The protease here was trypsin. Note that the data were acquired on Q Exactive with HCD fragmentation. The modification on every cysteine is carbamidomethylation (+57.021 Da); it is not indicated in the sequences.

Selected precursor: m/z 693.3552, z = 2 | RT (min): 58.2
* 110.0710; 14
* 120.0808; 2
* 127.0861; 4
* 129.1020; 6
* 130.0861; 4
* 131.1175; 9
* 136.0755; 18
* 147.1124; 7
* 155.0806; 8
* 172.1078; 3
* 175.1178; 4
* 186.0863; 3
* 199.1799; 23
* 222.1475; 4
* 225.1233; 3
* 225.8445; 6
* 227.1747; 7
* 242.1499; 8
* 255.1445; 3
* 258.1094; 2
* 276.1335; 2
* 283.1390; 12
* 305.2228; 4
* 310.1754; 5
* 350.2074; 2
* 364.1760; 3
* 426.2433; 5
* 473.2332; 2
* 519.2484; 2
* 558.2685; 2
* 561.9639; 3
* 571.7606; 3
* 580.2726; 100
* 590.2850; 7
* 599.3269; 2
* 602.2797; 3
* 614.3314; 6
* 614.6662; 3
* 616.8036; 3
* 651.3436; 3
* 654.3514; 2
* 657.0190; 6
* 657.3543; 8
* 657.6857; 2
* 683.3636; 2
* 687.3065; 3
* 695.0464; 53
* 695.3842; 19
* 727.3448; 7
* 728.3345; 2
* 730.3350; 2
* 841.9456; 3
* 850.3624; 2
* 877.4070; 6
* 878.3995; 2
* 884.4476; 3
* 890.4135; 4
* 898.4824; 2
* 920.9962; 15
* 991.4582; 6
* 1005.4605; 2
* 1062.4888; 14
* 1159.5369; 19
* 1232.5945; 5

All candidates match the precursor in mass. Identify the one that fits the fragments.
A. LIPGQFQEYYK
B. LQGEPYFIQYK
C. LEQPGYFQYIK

Best fit: A

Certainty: very high
Peaks accounted for: 580.27 y9 2+ | 199.18 a2 | 1159.54 y9 | 136.08 immonium Y | 1062.49 y8 | 283.14 int. PGQ | 155.08 int. PG | 227.17 b2 | 147.11 y1 | 129.10 y1-H2O | 877.41 y6 | 310.18 y2 | 127.09 int. PG-CO | 130.09 y1-NH3 | 186.09 int. GQ | 687.31 int. PGQFQE | 571.76 y9-NH3 2+ | 602.28 y4 | 730.34 y5 | 120.08 immonium F | 276.13 int. QF | 1005.46 y7 | 473.23 y3 | 258.11 int. QE | 558.27 int. PGQFQ